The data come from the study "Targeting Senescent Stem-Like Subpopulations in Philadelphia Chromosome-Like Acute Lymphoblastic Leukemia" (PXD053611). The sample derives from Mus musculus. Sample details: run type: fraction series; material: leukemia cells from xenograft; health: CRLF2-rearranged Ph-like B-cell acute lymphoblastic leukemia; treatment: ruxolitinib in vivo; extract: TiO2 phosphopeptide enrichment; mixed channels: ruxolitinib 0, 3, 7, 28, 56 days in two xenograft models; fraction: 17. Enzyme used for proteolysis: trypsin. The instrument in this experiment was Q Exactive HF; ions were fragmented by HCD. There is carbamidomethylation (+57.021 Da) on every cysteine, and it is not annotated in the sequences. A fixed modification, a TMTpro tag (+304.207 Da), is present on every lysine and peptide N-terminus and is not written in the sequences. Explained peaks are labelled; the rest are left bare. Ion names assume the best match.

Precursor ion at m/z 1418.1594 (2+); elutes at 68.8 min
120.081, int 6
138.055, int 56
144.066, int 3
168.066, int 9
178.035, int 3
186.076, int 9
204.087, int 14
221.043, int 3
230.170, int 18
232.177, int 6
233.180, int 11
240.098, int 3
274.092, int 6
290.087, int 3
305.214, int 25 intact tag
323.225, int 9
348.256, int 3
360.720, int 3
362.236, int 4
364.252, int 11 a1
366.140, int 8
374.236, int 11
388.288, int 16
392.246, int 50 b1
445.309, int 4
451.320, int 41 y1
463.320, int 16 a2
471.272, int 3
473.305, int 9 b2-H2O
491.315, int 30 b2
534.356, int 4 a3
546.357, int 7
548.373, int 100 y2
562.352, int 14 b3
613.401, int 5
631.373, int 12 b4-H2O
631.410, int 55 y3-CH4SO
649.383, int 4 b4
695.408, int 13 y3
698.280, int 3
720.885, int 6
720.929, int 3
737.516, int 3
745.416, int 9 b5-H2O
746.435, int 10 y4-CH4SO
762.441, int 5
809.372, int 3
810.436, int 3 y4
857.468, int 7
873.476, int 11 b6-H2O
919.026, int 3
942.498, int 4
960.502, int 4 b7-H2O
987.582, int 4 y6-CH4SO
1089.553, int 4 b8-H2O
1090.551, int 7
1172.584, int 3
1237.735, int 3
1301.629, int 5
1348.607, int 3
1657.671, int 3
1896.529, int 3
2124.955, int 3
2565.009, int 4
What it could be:
* SVASNQSEMEYSS(+79.97)LQDM(+15.99)PK, 35%
* SVASNQS(+79.97)EMEYSSLQDM(+15.99)PK, 25%
* SVAS(+79.97)NQSEMEYSSLQDM(+15.99)PK, 15%
* SVASNQSEMEYS(+79.97)SLQDM(+15.99)PK, 10%
These differ only in where the modification sits.
Neutral mass: 2834.304 Da